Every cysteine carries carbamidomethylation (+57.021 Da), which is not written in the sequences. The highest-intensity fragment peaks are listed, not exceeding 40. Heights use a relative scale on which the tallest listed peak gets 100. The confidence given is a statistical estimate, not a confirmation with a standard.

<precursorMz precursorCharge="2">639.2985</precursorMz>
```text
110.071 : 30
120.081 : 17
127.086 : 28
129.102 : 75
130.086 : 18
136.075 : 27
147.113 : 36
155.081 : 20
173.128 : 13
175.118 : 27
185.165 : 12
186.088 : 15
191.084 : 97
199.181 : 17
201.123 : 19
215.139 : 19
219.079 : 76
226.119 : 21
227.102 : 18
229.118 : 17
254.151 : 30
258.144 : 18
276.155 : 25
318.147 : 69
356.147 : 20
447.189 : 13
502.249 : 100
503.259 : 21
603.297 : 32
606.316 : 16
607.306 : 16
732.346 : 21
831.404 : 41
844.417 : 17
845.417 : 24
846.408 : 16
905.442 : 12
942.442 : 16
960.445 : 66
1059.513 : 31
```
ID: M[Oxidation]AVEVETPEEK - 0.99
Modified residues: oxidation on M1; Chemical formula: C53H88N12O22S; Error: -2.5 ppm; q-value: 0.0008; Cleavage: one end was not made by the enzyme
Annotation: 129.102 y1-H2O; 130.086 y1-NH3; 147.113 y1; 155.081 b2-CH4SO; 191.084 a2; 201.123 int VE-CO; 219.079 b2; 227.102 int PE; 229.118 int VE; 254.151 b3-CH4SO; 258.144 y2-H2O; 276.155 y2; 318.147 b3; 356.147 int PEE; 447.189 b4; 502.249 y4; 603.297 y5; 732.346 y6; 831.404 y7; 942.442 y8-H2O; 960.445 y8; 1059.513 y9

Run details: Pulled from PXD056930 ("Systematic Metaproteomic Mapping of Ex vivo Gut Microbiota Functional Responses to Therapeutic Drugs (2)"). Proteins were subjected to digestion with trypsin. Data were collected with HCD fragmentation on Orbitrap Exploris 480.